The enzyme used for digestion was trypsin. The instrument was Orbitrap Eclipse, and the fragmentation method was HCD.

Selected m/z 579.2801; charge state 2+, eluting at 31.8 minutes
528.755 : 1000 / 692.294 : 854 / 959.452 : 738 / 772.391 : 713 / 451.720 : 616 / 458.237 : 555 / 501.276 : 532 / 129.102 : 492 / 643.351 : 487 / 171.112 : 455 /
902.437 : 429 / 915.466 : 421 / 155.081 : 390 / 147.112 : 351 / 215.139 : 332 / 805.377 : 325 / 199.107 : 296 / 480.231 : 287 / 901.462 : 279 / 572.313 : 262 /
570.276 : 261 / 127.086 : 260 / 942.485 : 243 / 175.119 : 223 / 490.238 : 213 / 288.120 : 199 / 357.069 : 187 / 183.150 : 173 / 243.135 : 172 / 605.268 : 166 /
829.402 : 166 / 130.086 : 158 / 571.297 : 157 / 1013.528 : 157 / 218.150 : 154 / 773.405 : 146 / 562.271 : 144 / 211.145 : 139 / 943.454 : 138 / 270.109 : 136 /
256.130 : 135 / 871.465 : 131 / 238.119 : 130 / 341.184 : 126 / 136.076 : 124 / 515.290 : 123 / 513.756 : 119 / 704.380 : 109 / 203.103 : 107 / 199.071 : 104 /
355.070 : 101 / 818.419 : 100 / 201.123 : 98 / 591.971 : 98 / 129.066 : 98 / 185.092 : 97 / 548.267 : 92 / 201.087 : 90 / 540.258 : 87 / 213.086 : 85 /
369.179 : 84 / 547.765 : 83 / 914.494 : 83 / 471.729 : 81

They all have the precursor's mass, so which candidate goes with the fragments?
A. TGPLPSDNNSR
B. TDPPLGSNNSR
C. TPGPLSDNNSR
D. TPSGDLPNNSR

Option C: TPGPLSDNNSR. How many b and y ions does each candidate match? 8 for A, 3 for B, 12 for C and 6 for D.

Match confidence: high, 99%
Peak labels: a2 171.112, y1 175.119, b2 199.107, b3-18 238.119, b3 256.130, y8^2+ 451.720, y9^2+ 480.231, y4 490.238, y10^2+ 528.755, prec-18^2+ 570.276, y5 605.268, y6 692.294, y7 805.377, y8 902.437, y9 959.452